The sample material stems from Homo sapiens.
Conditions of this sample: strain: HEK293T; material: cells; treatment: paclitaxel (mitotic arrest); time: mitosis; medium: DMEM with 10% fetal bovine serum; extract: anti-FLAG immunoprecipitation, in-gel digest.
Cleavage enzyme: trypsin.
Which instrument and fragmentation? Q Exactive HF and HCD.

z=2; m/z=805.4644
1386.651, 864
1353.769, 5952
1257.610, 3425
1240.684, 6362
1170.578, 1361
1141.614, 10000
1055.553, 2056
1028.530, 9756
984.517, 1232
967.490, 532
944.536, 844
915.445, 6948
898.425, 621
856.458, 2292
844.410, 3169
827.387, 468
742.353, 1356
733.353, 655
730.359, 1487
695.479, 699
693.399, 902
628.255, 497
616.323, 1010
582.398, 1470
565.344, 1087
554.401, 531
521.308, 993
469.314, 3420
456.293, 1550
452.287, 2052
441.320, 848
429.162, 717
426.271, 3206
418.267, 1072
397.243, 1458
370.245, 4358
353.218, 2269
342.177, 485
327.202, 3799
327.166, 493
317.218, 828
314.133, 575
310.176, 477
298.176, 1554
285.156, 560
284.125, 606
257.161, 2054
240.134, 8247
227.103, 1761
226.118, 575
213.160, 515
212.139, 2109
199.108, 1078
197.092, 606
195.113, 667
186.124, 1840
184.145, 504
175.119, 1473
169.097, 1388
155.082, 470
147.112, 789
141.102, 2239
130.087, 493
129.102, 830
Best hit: (+57.02)-AKLVILANNC(+57.02)PALR (prob. 0.65); AK(+57.02)LVILANNC(+57.02)PALR (prob. 0.10); anything else (prob. 0.25)
Fragment annotation for the first candidate: internal PA-CO (141.102); internal PA (169.097); y1 (175.119); internal LV (213.160); b2-NH3 (240.134); b2 (257.161); b3-NH3 (353.218); b3 (370.245); a4 (441.320); b4-NH3 (452.287); y4 (456.293); b4 (469.314); a5 (554.401); b5 (582.398); y5 (616.323); b6 (695.479); y6 (730.359); y7-NH3 (827.387); y7 (844.410); y8-NH3 (898.425); y8 (915.445); y9 (1028.530); y10 (1141.614); y11 (1240.684); y12 (1353.769)